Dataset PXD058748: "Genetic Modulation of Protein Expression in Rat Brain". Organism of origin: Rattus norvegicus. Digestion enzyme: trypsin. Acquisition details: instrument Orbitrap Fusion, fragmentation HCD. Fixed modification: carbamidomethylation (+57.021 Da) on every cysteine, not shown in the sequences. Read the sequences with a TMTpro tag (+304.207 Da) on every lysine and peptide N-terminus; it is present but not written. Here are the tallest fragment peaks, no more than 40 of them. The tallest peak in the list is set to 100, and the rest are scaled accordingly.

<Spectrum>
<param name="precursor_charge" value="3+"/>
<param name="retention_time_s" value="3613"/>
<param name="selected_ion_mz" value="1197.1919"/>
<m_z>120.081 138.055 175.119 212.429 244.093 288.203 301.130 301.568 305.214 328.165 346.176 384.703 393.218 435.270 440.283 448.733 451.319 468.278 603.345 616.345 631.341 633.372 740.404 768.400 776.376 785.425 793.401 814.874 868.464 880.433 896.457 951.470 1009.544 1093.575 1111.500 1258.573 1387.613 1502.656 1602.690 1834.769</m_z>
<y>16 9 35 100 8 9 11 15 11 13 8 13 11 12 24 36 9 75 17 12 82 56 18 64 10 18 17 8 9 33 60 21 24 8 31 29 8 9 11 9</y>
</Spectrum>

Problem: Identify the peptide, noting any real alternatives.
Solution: YYHQLTEGCGNEACTNEFCASCPTFLR
P(correct): 0.99

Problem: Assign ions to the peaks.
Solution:
- Imm-F, 120.081
- y1, 175.119
- internal NE, 244.093
- y2, 288.203
- internal YH, 301.130
- whole tag, 305.214
- internal PTF-18, 328.165
- internal PTF, 346.176
- b3^2+, 384.703
- y3, 435.270
- a1, 440.283
- b4^2+, 448.733
- b1, 468.278
- a2, 603.345
- y5-17, 616.345
- b2, 631.341
- y5, 633.372
- a3, 740.404
- b3, 768.400
- y6-17, 776.376
- y6, 793.401
- a4, 868.464
- y7, 880.433
- b4, 896.457
- y8, 951.470
- b5, 1009.544
- y9, 1111.500
- y10, 1258.573
- y11, 1387.613
- y13, 1602.690

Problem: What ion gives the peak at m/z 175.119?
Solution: The ion observed at m/z 175.119 is y1. It represents the last residue (R), charge 1+.

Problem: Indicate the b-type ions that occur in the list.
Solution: b1, b2, b3, b4 and b5.